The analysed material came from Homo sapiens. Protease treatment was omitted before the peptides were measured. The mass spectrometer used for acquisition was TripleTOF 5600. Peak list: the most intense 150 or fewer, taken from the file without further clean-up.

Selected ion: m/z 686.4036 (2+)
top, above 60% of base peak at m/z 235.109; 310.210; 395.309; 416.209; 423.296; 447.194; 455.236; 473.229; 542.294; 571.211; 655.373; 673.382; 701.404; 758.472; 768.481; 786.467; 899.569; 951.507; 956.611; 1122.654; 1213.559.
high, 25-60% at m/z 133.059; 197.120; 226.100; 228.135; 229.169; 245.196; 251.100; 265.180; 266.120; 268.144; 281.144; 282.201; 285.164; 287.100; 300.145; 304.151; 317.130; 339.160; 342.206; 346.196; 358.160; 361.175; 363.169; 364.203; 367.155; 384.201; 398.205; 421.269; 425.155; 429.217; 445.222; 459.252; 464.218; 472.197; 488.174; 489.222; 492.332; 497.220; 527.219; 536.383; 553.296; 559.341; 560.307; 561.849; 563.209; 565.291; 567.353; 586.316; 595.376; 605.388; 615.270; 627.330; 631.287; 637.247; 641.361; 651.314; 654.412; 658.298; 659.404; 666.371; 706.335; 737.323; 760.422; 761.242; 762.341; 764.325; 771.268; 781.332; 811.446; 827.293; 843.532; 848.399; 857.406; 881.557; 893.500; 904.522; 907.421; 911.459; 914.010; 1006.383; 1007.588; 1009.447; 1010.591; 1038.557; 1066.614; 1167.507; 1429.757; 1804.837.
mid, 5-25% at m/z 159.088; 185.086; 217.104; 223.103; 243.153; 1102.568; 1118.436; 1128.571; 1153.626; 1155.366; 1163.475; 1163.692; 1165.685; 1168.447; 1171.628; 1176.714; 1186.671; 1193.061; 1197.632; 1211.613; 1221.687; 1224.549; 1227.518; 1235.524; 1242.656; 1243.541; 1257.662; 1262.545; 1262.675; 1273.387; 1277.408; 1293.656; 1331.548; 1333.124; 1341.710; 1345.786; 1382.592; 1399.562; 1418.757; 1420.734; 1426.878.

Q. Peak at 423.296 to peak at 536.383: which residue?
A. Measured gap 113.087 versus residue mass 113.084: a match to leucine or isoleucine (L/I).

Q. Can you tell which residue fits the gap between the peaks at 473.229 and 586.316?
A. gap=113.087; residue=leucine or isoleucine (L/I); residue mass=113.084

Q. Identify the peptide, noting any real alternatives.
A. LPVLLSYIGPSVN
Confidence: high

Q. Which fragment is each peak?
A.
133.059 → y1
310.210 → b3
398.205 → y4-H2O
416.209 → y4
423.296 → b4
455.236 → y5-H2O
473.229 → y5
536.383 → b5
586.316 → y6
605.388 → b6-H2O
673.382 → int PVLLSY
758.472 → a7
768.481 → b7-H2O
786.467 → b7
881.557 → b8-H2O
899.569 → b8
1122.654 → b11-H2O
1221.687 → b12-H2O